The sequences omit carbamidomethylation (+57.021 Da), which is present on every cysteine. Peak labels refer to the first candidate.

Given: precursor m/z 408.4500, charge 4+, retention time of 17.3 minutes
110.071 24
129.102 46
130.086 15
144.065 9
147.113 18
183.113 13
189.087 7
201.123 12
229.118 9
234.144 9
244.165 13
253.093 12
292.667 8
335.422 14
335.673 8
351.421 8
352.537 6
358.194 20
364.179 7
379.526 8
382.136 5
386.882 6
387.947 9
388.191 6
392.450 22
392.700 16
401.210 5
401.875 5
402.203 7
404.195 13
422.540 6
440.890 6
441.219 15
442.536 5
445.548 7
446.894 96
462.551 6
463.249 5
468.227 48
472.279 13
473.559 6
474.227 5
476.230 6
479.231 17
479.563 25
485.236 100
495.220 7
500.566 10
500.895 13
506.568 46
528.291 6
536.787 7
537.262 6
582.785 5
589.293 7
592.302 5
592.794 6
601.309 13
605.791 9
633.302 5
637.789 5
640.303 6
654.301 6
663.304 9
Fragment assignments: H immonium = 110.071 | y1-H2O = 129.102 | y1-NH3 = 130.086 | y1 = 147.113 | a2 = 201.123 | b2 = 229.118 | y11 4+ = 351.421 | y9 3+ = 379.526 | internal DHE = 382.136 | precursor-CH4SO 4+ = 392.450 | precursor-CH4SO 4+ isotope = 392.700 | precursor-NH3 4+ = 404.195 | y10 3+ = 422.540 | y11 3+ = 468.227 | b4 = 495.220 | y12 3+ = 506.568 | y10-CH4SO 2+ = 601.309 | y10 2+ = 633.302
Peptide: LDHEIRM(+15.99)REGACK, 0.90
Mods: oxidation on M7
Calculated mass: 1629.7715 Da
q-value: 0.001
Protein: Rhotekin (RTKN, Q9BST9)
Taxon: Homo sapiens
Observed mass: 1629.771 Da

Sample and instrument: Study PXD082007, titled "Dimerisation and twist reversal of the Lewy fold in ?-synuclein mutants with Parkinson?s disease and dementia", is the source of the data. Taxon: Homo sapiens. Digestion of the proteins employed trypsin. MS2 fragmentation method: HCD.